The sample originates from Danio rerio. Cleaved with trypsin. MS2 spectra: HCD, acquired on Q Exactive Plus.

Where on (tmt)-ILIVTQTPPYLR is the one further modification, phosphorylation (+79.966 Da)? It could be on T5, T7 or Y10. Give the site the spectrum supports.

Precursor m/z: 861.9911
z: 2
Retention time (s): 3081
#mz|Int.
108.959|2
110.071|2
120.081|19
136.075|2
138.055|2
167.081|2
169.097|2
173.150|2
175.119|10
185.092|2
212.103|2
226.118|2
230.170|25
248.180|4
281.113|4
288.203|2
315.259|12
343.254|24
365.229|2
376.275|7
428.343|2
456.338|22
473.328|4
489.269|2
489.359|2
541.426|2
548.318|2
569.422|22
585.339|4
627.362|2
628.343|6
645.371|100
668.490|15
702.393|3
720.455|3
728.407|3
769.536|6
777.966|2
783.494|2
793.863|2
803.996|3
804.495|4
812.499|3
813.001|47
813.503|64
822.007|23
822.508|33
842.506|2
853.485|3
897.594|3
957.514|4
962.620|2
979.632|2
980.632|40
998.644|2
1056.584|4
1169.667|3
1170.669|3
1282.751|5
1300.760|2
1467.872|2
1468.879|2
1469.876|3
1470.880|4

The signal assigned to b5 at 769.536 and b6 at 897.594 is compatible with T7 and not with T5. The ion evidence from y4 at 548.318 and y5 at 645.371 matches a modified T7 and not a modification on Y10. The peptide is (tmt)-ILIVTQT(ph)PPYLR; the site is T7.

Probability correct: 99%
Fragment ions:
  136.075 Y immonium
  175.119 y1
  230.170 cleaved tag
  288.203 y2
  315.259 a1
  343.254 b1
  428.343 a2
  456.338 b2
  541.426 a3
  548.318 y4
  569.422 b3
  585.339 y10-H3PO4++
  628.343 y5-NH3
  645.371 y5
  668.490 b4
  728.407 y6-H3PO4
  769.536 b5
  813.001 parent-H3PO4++
  813.503 parent-H3PO4++ isotope
  897.594 b6
  957.514 y8-H3PO4
  980.632 b7-H3PO4
  1056.584 y9-H3PO4
  1169.667 y10-H3PO4
  1170.669 y10-H3PO4 isotope
  1282.751 y11-H3PO4